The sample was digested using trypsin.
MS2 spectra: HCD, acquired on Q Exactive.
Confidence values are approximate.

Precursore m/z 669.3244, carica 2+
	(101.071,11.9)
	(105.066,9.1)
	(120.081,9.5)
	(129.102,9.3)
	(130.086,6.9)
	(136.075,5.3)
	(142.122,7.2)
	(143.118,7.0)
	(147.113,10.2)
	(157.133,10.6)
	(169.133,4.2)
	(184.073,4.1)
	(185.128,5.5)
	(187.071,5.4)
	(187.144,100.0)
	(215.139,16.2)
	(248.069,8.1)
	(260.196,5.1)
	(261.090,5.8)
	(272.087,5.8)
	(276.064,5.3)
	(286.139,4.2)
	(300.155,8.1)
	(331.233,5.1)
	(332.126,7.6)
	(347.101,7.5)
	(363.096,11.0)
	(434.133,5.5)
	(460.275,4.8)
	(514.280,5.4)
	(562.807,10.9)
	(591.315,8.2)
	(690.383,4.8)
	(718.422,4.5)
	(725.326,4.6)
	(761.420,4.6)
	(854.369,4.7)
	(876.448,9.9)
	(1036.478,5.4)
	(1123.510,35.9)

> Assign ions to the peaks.
mz,ion
187.144,a2
1123.510,y10
215.139,b2
363.096,SC[Carbamidomethyl]D internal
157.133,AL-CO internal
147.113,y1
876.448,y8
129.102,y1-H2O
591.315,y5
248.069,SC[Carbamidomethyl] internal
332.126,MEA internal
347.101,C[Carbamidomethyl]DA internal
130.086,y1-NH3
261.090,ME internal
185.128,AL internal
434.133,SC[Carbamidomethyl]DA internal
1036.478,y9
187.071,DA internal
276.064,C[Carbamidomethyl]D internal
331.233,y3
260.196,y2
690.383,y6
460.275,y4
761.420,y7
286.139,DAV internal

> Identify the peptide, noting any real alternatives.
TISC[Carbamidomethyl]DAVMEALK
Conf.: almost certain

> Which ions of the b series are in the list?
b2.

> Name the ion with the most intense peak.
The peak at m/z 187.144 is the ion a2, which here means the first 2 residues (TI), charge 1+, minus CO.

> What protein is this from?
Bm14735 (Bm14735, A0A0J9XRN6), residues 72 to 83.

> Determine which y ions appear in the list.
y1, y2, y3, y4, y5, y6, y7, y8, y9 and y10.